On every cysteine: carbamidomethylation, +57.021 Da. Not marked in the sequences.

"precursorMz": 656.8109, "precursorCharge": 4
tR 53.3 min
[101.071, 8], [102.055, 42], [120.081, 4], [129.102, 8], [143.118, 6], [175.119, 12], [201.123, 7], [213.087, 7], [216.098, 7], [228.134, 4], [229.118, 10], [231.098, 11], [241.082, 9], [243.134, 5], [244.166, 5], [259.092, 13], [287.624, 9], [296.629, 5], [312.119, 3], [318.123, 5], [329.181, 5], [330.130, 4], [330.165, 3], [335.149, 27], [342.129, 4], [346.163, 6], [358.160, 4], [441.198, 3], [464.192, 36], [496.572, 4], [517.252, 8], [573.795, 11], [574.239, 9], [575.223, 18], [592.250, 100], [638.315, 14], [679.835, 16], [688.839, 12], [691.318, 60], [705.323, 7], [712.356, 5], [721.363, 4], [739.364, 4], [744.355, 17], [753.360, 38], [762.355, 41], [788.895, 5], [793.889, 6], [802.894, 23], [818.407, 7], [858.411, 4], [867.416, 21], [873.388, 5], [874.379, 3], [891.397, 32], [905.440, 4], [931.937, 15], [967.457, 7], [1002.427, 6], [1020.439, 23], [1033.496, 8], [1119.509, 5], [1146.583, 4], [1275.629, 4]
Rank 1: KKM(+15.99)DADLSQLQ(+0.98)TEVEEAVQECR, probability 99%
PTMs: oxidation on M3 and deamidation on Q11
Error: +1.5 ppm
Intensity explained: 93%
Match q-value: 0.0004
Protein: Myosin-7 (MYH7, P12883)
Location: 1728-1749
Taxon: Homo sapiens
Peaks accounted for: 592.250 [y(4)], 691.318 [y(5)], 102.055 [Imm-E], 762.355 [y(6)], 753.360 [b(13)++], 464.192 [y(3)], 891.397 [y(7)], 335.149 [y(2)], 1020.439 [y(8)], 802.894 [b(14)++], 867.416 [b(15)++], 575.223 [y(4)-NH3], 679.835 [b(12)-H2O++], 931.937 [b(16)++], 638.315 [b(11)++], 259.092 [EE internal], 175.119 [y(1)], 688.839 [b(12)++], 231.098 [Q(+0.98)T internal], 573.795 [b(10)++], 229.118 [DL internal], 241.082 [EE-H2O internal], 287.624 [y(4)-H2O++], 574.239 [y(4)-H2O], 101.071 [Imm-Q], 129.102 [b(2)++], 517.252 [b(9)++], 1033.496 [b(9)], 213.087 [Q(+0.98)T-H2O internal], 967.457 [b(17)++], 216.098 [SQ internal], 818.407 [b(7)], 705.323 [b(6)], 201.123 [LS internal], 346.163 [y(5)++], 793.889 [b(14)-H2O++], 1002.427 [y(8)-H2O], 873.388 [y(7)-H2O], 318.123 [y(2)-NH3], 296.629 [y(4)++], 1119.509 [y(9)], 329.181 [LSQ internal], 243.134 [LQ(+0.98) internal], 1146.583 [b(10)], 1275.629 [b(11)], 858.411 [b(15)-H2O++], 358.160 [EVE internal], 330.130 [EEA internal], 905.440 [b(8)], 228.134 [VQ internal], 312.119 [EEA-H2O internal], 874.379 [y(7)-NH3], 330.165 [TEV internal]

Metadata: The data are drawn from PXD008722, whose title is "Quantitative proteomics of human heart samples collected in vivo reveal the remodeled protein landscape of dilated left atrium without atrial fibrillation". Sample source (organism): Homo sapiens. Enzymatic digestion was performed using trypsin. For these measurements the instrument was Q Exactive and fragmentation was done by HCD.